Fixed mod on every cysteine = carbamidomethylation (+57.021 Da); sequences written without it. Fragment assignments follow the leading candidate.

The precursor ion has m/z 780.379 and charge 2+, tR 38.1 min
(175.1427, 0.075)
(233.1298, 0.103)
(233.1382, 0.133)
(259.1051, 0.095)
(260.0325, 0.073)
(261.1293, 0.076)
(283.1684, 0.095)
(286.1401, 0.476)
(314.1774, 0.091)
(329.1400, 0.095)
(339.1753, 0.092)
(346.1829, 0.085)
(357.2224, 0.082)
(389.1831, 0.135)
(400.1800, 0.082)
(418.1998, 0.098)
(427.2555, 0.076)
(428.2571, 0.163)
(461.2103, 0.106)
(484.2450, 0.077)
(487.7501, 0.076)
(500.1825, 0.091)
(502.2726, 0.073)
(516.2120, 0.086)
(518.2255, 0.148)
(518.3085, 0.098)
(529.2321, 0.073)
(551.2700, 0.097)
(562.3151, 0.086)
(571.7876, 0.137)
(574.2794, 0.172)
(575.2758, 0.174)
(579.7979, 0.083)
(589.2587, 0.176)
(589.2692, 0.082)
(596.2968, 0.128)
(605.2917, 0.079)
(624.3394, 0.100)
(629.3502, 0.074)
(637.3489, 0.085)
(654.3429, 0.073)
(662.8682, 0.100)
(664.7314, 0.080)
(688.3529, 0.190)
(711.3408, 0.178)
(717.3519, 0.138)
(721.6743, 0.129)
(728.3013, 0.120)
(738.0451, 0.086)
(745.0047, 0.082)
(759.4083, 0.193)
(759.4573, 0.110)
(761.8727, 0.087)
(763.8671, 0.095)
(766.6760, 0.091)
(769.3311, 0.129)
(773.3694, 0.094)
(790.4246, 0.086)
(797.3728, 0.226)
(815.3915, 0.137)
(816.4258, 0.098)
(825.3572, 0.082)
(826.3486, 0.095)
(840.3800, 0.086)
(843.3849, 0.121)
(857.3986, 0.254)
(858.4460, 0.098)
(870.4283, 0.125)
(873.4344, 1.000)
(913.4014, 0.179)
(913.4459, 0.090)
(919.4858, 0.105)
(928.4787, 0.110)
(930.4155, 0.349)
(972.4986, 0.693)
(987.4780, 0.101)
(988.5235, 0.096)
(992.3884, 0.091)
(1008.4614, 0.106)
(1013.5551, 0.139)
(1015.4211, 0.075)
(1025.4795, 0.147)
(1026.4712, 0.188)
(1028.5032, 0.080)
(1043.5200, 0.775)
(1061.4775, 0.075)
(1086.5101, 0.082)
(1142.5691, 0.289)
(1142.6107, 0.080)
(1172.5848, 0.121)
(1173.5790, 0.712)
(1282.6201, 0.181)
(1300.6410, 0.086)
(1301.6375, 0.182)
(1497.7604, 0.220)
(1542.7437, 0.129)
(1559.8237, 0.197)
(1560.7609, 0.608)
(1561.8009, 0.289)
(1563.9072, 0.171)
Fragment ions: {"418.1998": "y4", "858.4460": "y8", "815.3915": "b8", "930.4155": "b9 +D", "1043.5200": "b10 +L", "1142.5691": "b11 +V", "400.1800": "y4-H2O", "797.3728": "b8-H2O", "913.4014": "b9-NH3", "1025.4795": "b10-H2O", "1026.4712": "b10-NH3"}
Possible identities: {"SVANSQDIDLVVDAN": "50%"}
Precursor neutral mass: 1558.743 Da

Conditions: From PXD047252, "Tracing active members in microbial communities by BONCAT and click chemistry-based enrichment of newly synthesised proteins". Organisms in this study: Saccharomyces cerevisiae and Escherichia coli str. K-12 substr. W3110. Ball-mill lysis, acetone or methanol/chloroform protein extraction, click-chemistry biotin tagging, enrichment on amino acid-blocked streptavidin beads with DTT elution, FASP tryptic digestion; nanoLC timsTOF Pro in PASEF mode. The sample: extract: newly synthesised protein eluate (amino acid-blocked streptavidin beads). The digestion used trypsin. The mass spectrometer was Bruker Daltonics timsTOF series.